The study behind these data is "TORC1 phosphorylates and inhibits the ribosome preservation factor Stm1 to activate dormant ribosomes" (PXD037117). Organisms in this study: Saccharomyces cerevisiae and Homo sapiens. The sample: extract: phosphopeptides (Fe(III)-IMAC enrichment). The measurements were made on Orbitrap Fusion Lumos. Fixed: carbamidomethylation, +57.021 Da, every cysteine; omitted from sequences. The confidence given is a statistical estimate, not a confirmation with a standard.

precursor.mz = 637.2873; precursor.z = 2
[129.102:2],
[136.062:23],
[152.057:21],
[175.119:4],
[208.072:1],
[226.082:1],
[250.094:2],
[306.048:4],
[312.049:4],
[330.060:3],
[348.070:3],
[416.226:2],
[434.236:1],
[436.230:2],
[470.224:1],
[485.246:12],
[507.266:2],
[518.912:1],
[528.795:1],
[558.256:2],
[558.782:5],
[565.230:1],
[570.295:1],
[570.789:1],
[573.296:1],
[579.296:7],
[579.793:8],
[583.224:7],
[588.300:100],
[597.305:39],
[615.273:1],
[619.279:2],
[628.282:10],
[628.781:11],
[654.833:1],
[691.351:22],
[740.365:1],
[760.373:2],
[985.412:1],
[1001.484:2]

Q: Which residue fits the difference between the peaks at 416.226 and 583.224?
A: That is a gap of 166.998, so it matches serine (S) with phosphorylation (residue mass 166.998).

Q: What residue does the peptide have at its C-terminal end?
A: Arginine, written R.

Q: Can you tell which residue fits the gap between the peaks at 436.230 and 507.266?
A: For a gap of 71.036, the match is alanine (A), with residue mass 71.037.

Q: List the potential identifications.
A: SATRS(ph)PSAFNR
Assignment confidence: 0.98

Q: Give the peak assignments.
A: {"175.119": "y1", "436.230": "y3", "507.266": "y4", "691.351": "y6", "558.256": "y9^2", "416.226": "b4", "583.224": "b5", "985.412": "b9", "760.373": "y7-98", "485.246": "b5-98", "740.365": "b8-98", "1001.484": "b10-98", "588.300": "p-98^2", "628.282": "p-18^2", "628.781": "p-17^2"}

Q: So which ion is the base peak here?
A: At m/z 588.300 the ion is p-98^2, which denotes the whole peptide after loss of phosphoric acid.